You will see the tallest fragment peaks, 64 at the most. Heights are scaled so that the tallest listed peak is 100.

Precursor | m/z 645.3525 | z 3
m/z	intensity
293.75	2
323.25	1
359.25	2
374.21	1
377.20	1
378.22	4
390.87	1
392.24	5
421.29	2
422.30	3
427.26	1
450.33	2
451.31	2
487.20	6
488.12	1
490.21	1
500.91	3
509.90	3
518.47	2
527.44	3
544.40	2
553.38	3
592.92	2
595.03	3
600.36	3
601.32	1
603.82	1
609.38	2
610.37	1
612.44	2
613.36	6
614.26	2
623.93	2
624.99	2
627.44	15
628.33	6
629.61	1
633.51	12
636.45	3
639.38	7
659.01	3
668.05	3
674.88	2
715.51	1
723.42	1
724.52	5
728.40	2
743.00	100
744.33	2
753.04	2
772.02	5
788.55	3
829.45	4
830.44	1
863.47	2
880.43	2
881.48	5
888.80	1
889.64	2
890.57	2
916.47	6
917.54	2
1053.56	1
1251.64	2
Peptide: (+304.21)-SPPPPTHSTQLGAPSR
Est. probability: 99%
Molecular formula: C78[13C]7H137N23[15N]2O26
Precursor error: +0.8 ppm
Backbone bonds with an ion: 11 of 15
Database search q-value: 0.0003
Order not fixed by the main ion series: P5-T6, P14-S15
Peak assignments:
359.25,y3
392.24,b1
487.20,y5
488.12,y5 isotope
509.90,b7(2+)
527.44,y10(2+)
553.38,b8(2+)
600.36,y6
601.32,y6 isotope
668.05,b10(2+)
724.52,b11(2+)
728.40,y7
753.04,b12(2+)
772.02,y15(2+)
788.55,b13(2+)
829.45,y8
830.44,y8 isotope
880.43,b15(2+)
881.48,b6
916.47,y9
917.54,y9 isotope
1053.56,y10
1251.64,y12

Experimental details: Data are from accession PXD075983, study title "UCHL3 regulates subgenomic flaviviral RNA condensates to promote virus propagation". The material is from Homo sapiens. Biotin-labelled proteins captured on streptavidin magnetic beads, eluted by boiling, digested, TMT labelled, peptides fractionated; LC-MS/MS on Q Exactive Orbitrap. Sample details: strain: HEK293; material: streptavidin pulldown of cell lysate; extract: biotinylated proteins (BASU proximity labelling, streptavidin enrichment); mixed conditions: ZIKV sfRNA-BoxB or control RNA motif, Zika virus or mock infection. The protease used was trypsin. How were the spectra acquired? On Q Exactive HF, using CID. Low-resolution MS/MS; allow 0.5 m/z on fragment masses.